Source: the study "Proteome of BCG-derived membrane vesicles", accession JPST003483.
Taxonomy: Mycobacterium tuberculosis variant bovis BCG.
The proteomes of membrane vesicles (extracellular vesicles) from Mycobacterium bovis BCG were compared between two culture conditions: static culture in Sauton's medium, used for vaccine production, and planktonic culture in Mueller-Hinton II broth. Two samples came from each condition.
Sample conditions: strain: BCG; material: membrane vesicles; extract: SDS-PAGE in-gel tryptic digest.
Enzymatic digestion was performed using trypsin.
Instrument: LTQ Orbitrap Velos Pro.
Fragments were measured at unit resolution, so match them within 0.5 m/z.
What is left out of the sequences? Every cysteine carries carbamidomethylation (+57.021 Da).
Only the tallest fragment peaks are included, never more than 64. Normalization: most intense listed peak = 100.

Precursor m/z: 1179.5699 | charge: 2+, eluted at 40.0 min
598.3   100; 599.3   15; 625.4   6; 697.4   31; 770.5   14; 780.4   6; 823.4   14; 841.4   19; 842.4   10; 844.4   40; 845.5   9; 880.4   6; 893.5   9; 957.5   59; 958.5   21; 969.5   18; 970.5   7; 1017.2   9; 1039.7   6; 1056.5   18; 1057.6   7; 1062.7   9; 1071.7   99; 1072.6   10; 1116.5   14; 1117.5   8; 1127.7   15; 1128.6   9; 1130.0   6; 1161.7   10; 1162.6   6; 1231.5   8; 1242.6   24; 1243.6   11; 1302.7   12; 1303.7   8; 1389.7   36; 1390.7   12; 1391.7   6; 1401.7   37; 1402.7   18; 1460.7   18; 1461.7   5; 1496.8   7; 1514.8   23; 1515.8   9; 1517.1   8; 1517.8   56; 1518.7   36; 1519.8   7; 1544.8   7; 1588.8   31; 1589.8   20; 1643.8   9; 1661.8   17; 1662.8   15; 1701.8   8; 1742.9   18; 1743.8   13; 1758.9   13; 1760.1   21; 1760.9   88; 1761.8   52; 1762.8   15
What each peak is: 598.3 is y_6, 697.4 is y_7, 844.4 is y_8, 957.5 is y_9, 1056.5 is y_10, 1127.7 is y_11, 1242.6 is y_12, 1389.7 is y_13, 1460.7 is y_14, 1517.8 is y_15, 1588.8 is y_16, 1701.8 is y_17, 1758.9 is y_18, 1071.7 is y_23++, 770.5 is b_9, 841.4 is b_10, 969.5 is b_12, 1116.5 is b_13, 1231.5 is b_14, 1302.7 is b_15, 1401.7 is b_16, 1514.8 is b_17, 1661.8 is b_18, 1760.9 is b_19, 1062.7 is y_23-H2O++, 823.4 is b_10-H2O, 880.4 is b_11-H2O, 1496.8 is b_17-H2O, 1643.8 is b_18-H2O, 1742.9 is b_19-H2O, 599.3 is y_6 M+1, 842.4 is b_10 M+1, 845.5 is y_8 M+1, 958.5 is y_9 M+1, 970.5 is b_12 M+1, 1057.6 is y_10 M+1, 1117.5 is b_13 M+1, 1128.6 is y_11 M+1, 1243.6 is y_12 M+1, 1303.7 is b_15 M+1, 1390.7 is y_13 M+1, 1402.7 is b_16 M+1, 1461.7 is y_14 M+1, 1515.8 is b_17 M+1, 1518.7 is y_15 M+1, 1589.8 is y_16 M+1, 1662.8 is b_18 M+1, 1743.8 is b_19-H2O M+1, 1761.8 is b_19 M+1
Candidate sequences:
1. TDPASGAGLAGAFDAVLM[Oxidation]VPGDGPR [0.99]
Calculated monoisotopic mass: 2357.1322 Da | Cleavages seen: 14 of 24 | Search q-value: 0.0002 | Protein: Sensor histidine kinase MtrB (mtrB, P9WGK9) | Residues: 115-139 | Organism: Mycobacterium tuberculosis | Precursor neutral mass: 2357.125 Da | Order not fixed by the main ion series: T1-D2, P3-A7, P20-R25